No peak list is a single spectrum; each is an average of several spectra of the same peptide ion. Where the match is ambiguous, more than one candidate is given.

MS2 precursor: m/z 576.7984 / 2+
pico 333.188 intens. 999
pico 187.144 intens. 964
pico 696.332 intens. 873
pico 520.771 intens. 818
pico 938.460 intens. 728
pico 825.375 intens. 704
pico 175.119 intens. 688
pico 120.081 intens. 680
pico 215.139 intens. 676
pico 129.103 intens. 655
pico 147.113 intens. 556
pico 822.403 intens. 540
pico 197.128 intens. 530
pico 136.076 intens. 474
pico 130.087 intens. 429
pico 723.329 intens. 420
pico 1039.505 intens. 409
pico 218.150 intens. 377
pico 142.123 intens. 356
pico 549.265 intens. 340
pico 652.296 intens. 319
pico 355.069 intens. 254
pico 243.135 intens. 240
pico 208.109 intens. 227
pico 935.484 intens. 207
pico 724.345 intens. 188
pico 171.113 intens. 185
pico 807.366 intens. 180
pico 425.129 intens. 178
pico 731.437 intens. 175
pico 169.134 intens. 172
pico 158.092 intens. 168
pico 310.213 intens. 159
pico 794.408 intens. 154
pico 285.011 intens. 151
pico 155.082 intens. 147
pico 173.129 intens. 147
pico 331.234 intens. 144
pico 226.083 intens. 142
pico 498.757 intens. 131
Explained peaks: y1 +R at 175.119, y3 +GT at 333.188, y5 +TD at 549.265, y6 +F at 696.332, y7 +E at 825.375, y8 +L at 938.460, y9 +T at 1039.505, b2 +IT at 215.139, y1-NH3 at 158.092, y7-H2O at 807.366, b2-H2O at 197.128, b3-H2O at 310.213, a2 at 187.144, int. LE at 243.135, F immonium at 120.081
Hits:
  ITLEFTDGTR	firm
Mods: none | Calculated mass: 1151.5823 Da | Backbone bonds with an ion: 7 of 9 | Protein: 2-methylcitrate dehydratase (prpD, P77243) | Position in protein: 407-416 | Species: Escherichia coli

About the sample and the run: The sample was obtained from Escherichia coli. Fragmented using HCD.